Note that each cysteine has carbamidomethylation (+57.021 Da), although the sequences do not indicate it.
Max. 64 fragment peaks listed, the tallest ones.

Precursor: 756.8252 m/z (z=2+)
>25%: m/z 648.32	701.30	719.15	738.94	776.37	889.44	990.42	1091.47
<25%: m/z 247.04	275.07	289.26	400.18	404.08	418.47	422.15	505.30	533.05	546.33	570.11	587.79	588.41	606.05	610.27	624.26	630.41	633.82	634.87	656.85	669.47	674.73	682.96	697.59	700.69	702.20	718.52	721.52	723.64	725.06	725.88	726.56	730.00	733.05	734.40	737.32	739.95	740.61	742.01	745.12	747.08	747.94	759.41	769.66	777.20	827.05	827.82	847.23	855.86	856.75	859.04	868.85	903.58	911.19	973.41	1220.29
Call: EYETTIQDDENR
Confidence: 99%
PTMs: none; Molecular formula: C61H93N17O28; Monoisotopic mass: 1511.6376 Da; Precursor mass error: -1.2 ppm; Intensity explained: 55%; Backbone bonds with an ion: 7 of 11; Measured neutral mass: 1511.636 Da; Residues whose order the peaks leave open: E1-E3, D9-E10, N11-R12
Identified fragments: 275.07 b2-H2O, 289.26 y2, 400.18 y3-H2O, 404.08 b3-H2O, 422.15 b3, 505.30 b4-H2O, 533.05 y4, 606.05 b5-H2O, 624.26 b5, 648.32 y5, 719.15 b6-H2O, 737.32 b6, 747.94 parent-H2O²⁺, 776.37 y6, 777.20 y6 M+1, 847.23 b7-H2O, 889.44 y7, 973.41 y8-NH3, 990.42 y8, 1091.47 y9

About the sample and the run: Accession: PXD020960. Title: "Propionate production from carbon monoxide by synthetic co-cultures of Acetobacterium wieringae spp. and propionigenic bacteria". Organisms in this study: Acetobacterium wieringae and Anaerotignum neopropionicum DSM 3847. Digestion was done with trypsin. Acquired on LTQ Orbitrap with CID. The fragment scans are low resolution (about ±0.5 m/z).